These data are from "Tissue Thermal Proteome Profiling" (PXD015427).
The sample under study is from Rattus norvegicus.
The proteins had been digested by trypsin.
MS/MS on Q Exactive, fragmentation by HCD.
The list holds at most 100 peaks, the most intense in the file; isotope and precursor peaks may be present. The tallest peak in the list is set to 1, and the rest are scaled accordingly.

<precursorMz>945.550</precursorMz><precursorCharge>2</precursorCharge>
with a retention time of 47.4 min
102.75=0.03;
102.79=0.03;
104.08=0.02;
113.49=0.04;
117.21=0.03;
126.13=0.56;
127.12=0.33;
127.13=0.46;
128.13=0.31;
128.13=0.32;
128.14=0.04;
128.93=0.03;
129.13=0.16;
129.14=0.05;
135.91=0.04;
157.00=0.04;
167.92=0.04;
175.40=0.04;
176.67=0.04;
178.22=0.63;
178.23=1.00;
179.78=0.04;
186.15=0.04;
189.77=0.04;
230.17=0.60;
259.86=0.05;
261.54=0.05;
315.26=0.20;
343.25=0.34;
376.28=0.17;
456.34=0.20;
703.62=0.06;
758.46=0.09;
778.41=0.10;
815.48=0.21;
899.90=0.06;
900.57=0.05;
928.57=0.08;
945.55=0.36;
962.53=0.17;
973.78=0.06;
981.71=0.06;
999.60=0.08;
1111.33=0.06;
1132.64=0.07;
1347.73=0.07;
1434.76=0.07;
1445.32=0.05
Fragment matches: 230.17 (cleaved tag), 126.13 (tag reporter), 127.13 (tag reporter), 945.55 (precursor++), 343.25 (b1), 127.12 (tag reporter), 128.13 (tag reporter), 128.13 (tag reporter), 815.48 (b6), 315.26 (a1), 456.34 (b2), 376.28 (y1), 962.53 (y7), 129.13 (tag reporter), 778.41 (y5), 758.46 (b5), 928.57 (b7), 999.60 (b8), 1132.64 (y9), 1434.76 (y12), 1347.73 (y11), 900.57 (a7), 129.14 (tag reporter), 128.14 (tag reporter)
Call: (+229.16)-IISSQGIALGSEEK(+229.16) 99%
Modified residues: a TMT 6/10/11-plex tag on the N-terminus and a TMT 6/10/11-plex tag on K14
Molecular formula: C77[13C]8H146N18[15N]2O27
Calculated monoisotopic mass: 1889.0875 Da
Intensity explained: 66%
Bond coverage: 9 of 13
Protein's organism: Rattus norvegicus